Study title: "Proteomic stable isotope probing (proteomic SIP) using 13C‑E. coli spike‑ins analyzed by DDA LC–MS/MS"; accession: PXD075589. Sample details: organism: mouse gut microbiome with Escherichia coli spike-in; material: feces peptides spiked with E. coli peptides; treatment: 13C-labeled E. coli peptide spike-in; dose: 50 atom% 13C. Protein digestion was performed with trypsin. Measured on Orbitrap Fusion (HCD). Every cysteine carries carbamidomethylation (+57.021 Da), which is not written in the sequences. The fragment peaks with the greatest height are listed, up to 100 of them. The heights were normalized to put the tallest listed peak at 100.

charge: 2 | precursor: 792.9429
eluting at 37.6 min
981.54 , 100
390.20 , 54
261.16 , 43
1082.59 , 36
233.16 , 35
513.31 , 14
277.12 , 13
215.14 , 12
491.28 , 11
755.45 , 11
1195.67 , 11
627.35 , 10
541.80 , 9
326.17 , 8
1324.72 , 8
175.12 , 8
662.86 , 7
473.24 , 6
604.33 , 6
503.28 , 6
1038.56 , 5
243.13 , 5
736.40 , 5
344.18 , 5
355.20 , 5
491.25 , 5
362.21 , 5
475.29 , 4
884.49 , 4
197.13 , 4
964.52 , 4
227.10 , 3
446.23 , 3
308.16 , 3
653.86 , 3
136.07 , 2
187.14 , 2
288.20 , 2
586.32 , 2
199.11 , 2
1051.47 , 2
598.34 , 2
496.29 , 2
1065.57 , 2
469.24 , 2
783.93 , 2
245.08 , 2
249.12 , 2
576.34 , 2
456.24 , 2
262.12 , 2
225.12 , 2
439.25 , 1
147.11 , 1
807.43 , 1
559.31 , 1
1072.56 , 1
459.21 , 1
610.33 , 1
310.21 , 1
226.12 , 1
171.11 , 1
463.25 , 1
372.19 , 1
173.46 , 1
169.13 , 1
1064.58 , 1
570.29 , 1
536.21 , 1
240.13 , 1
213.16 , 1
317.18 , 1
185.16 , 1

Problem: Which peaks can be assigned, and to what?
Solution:
* 171.11 = int TP-CO
* 175.12 = y1
* 187.14 = int IT-CO
* 197.13 = int IT-H2O
* 199.11 = int TP
* 215.14 = int IT
* 225.12 = int EI-H2O
* 226.12 = int PQ
* 227.10 = int PE
* 233.16 = a2
* 243.13 = int EI
* 249.12 = int FE-CO
* 261.16 = b2
* 277.12 = int FE
* 288.20 = y2
* 326.17 = int EIT-H2O
* 344.18 = int EIT
* 355.20 = int PEK
* 362.21 = a3
* 372.19 = b3-H2O
* 390.20 = b3
* 456.24 = int TPEK
* 469.24 = int PEKN
* 475.29 = a4
* 491.25 = int FEIT
* 491.28 = y8++
* 496.29 = y4-NH3
* 503.28 = b4
* 513.31 = y4
* 541.80 = y9++
* 576.34 = a5
* 586.32 = b5-H2O
* 598.34 = y10++
* 604.33 = b5
* 610.33 = y5-NH3
* 627.35 = y5
* 653.86 = y11-H2O++
* 662.86 = y11++
* 736.40 = y12++
* 755.45 = y6
* 783.93 = precursor-H2O++
* 884.49 = y7
* 964.52 = y8-NH3
* 981.54 = y8
* 1064.58 = y9-H2O
* 1065.57 = y9-NH3
* 1072.56 = b9
* 1082.59 = y9
* 1195.67 = y10
* 1324.72 = y11

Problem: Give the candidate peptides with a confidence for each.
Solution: LFEITPEKNPQLR, probability 0.99

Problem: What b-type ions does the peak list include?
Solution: b2, b3, b4, b5 and b9.

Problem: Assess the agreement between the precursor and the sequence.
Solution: The theoretical value, m/z 792.9408, yields a relative error of +2.6 ppm.

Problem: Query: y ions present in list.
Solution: y1, y2, y4, y5, y6, y7, y8, y9, y10, y11 and y12.

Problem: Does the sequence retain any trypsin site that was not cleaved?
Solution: The chain stayed uncut after K8, which makes 1.